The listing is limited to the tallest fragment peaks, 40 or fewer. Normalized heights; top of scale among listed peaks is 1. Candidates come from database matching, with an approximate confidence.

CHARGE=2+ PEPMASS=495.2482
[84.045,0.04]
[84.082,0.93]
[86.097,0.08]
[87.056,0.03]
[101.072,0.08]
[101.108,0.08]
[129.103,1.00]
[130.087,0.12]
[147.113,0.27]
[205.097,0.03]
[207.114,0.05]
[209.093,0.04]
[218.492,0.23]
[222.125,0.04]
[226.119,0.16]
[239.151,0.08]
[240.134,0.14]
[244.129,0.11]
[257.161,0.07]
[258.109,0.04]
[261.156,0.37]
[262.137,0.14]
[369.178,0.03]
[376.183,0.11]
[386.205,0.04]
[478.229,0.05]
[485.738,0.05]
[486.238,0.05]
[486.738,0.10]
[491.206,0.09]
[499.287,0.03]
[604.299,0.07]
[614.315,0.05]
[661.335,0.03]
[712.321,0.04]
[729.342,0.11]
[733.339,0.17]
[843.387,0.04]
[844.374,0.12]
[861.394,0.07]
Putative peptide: KQEIDDNK [99%]
Formula: C40H68N12O17
Theoretical neutral mass: 988.4825 Da
Backbone bonds with an ion: 7 of 7
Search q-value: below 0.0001
Protein: Nuclear migration protein nudC (nudC, Q9VVA6)
Protein positions: 94-101
Taxon: Drosophila melanogaster
Neutral mass: 988.482 Da
Order taken from the database: none
Fragment annotation:
- imm(E-18), 84.05
- imm(K-17), 84.08
- imm(L/I), 86.10
- imm(N), 87.06
- imm(Q), 101.07
- a1, 101.11
- y1-18, 129.10
- y1-17, 130.09
- y1, 147.11
- b2-18, 239.15
- b2-17, 240.13
- y2-17, 244.13
- b2, 257.16
- internal-QE, 258.11
- y2, 261.16
- b3-17, 369.18
- y3, 376.18
- b3, 386.21
- p-18(2+), 486.24
- p-17(2+), 486.74
- y4, 491.21
- b4, 499.29
- y5, 604.30
- b5, 614.32
- b6-17, 712.32
- b6, 729.34
- y6, 733.34
- b7, 843.39
- y7-17, 844.37
- y7, 861.39

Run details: The sample was taken from Drosophila melanogaster. Sample details: material: flight muscle. Proteins were proteolysed with trypsin. Fragmentation was carried out by HCD, with Q Exactive HF as the instrument.